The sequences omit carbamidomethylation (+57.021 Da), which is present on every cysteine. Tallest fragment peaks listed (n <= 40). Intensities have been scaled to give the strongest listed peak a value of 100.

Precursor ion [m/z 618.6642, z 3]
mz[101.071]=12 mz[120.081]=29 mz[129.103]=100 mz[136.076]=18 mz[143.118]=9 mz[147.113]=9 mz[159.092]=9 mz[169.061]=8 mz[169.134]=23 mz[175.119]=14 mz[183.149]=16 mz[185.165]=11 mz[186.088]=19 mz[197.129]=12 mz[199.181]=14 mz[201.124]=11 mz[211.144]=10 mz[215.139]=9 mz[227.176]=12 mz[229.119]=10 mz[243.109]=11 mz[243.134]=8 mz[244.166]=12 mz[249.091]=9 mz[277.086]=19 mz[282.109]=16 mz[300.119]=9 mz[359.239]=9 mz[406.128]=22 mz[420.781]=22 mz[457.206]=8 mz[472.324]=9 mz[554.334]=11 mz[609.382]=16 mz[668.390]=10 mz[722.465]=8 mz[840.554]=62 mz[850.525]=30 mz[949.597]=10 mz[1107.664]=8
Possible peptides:
1) M(+15.99)EEIVEGTVGALHILAR (prob. 0.99)
Theoretical neutral mass: 1852.9717 Da
Precursor error: -0.5 ppm
Matched intensity: 26%
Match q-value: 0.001
Neutral mass: 1852.971 Da
Order not fixed by the main ion series: M1-E2, V5-E6, G7-T8, G10-A11, L15-A16
Matched peaks: 175.119 is y1, 249.091 is a2, 277.086 is b2, 359.239 is y3, 406.128 is b3, 472.324 is y4, 554.334 is y11++, 609.382 is y5, 668.390 is y13++, 722.465 is y6, 850.525 is y8, 949.597 is y9, 1107.664 is y11

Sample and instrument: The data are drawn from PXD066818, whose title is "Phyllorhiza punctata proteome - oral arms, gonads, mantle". Experimental condition: organism: Phyllorhiza punctata; material: gonads; setting: aquarium-maintained adults. Proteins were subjected to digestion with trypsin. The experiment used Q Exactive HF as its mass spectrometer.